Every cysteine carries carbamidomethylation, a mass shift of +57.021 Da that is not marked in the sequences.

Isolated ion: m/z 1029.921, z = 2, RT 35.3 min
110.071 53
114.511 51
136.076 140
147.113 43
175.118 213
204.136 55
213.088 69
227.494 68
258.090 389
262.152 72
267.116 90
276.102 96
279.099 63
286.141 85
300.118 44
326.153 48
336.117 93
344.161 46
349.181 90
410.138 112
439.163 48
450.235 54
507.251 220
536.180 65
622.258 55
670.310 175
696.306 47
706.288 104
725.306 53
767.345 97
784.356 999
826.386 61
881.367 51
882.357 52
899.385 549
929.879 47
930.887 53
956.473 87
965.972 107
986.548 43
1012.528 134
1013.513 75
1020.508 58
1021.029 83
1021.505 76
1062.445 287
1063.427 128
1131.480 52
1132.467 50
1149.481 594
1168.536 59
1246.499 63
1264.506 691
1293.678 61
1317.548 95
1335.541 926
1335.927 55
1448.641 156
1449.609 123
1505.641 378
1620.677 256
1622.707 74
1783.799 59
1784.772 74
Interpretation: GSMYDGLADSYN[+0.9840]NYGTSSR (prob. 98%)
PTMs: deamidation on N12
Cleavages seen: 16 of 18
Protein match: Plakophilin-1 (PKP1, Q28161)
Residues: 68-86
Fragment assignments:
110.071 53 none
114.511 51 none
136.076 140 immonium Y
147.113 43 none
175.118 213 y1
204.136 55 none
213.088 69 none
227.494 68 none
258.090 389 b3-H2O
262.152 72 y2
267.116 90 none
276.102 96 b3
279.099 63 int(YD)
286.141 85 int(DGL)
300.118 44 none
326.153 48 none
336.117 93 int(YDG)
344.161 46 none
349.181 90 y3
410.138 112 int(MYD)
439.163 48 b4
450.235 54 y4
507.251 220 y5
536.180 65 b5-H2O
622.258 55 none
670.310 175 y6
696.306 47 none
706.288 104 b7-H2O
725.306 53 none
767.345 97 none
784.356 999 y7
826.386 61 none
881.367 51 y8-H2O
882.357 52 y8-NH3
899.385 549 y8
929.879 47 none
930.887 53 none
956.473 87 none
965.972 107 none
986.548 43 none
1012.528 134 none
1013.513 75 none
1020.508 58 none
1021.029 83 none
1021.505 76 none
1062.445 287 y9
1063.427 128 none
1131.480 52 y10-H2O
1132.467 50 none
1149.481 594 y10
1168.536 59 none
1246.499 63 y11-H2O
1264.506 691 y11
1293.678 61 none
1317.548 95 none
1335.541 926 y12
1335.927 55 none
1448.641 156 y13
1449.609 123 none
1505.641 378 y14
1620.677 256 y15
1622.707 74 none
1783.799 59 none
1784.772 74 none

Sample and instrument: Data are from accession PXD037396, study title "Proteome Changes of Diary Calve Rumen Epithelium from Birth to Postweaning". Source species: Bos taurus. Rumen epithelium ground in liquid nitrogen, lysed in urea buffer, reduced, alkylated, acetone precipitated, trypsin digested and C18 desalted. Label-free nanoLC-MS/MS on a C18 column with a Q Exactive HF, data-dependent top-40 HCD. Experimental condition: strain: Holstein; material: rumen epithelium. For digestion, trypsin was used. Mass spectrometer: Q Exactive HF. Fragmentation method: HCD.